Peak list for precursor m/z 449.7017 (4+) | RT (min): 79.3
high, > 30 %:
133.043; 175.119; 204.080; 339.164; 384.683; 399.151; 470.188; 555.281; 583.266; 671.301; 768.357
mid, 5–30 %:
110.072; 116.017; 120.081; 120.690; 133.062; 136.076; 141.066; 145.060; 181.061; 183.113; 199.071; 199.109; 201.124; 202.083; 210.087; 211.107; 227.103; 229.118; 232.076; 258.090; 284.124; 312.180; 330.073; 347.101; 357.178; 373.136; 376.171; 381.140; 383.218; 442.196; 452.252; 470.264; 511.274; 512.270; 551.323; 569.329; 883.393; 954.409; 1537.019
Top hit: PEGDALVC(cam)ADPC(cam)QAHR (0.99)
PTMs: carbamidomethylation on C8 and carbamidomethylation on C12; Monoisotopic mass: 1794.7778 Da; Explained intensity: 63%; Protein match: Uromodulin (UMOD, P07911); Termini: one end was not made by the enzyme
Peak labels: 110.072 is immonium H; 133.043 is immonium C(cam); 175.119 is y1; 199.109 is a2; 204.080 is internal C(cam)A-CO; 227.103 is b2; 232.076 is internal C(cam)A; 258.090 is internal PC(cam); 284.124 is b3; 312.180 is y2; 347.101 is internal C(cam)AD; 357.178 is internal GDAL; 373.136 is internal EGDA; 376.171 is y6-NH3 2+; 381.140 is b4-H2O; 383.218 is y3; 384.683 is y6 2+; 399.151 is b4; 442.196 is y7 2+; 470.188 is b5; 511.274 is y4; 671.301 is y5; 768.357 is y6; 883.393 is y7

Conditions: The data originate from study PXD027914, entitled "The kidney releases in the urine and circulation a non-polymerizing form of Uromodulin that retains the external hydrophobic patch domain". Source species: Homo sapiens. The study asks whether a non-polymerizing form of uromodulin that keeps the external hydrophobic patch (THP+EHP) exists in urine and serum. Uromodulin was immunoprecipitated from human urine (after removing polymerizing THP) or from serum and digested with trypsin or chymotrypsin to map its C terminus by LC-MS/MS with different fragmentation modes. Sample conditions: material: urine; method: Orbitrap Exploris 480, FAIMS 3 compensation voltages, 180 min gradient. Digestion enzyme: trypsin. Fragmentation | HCD.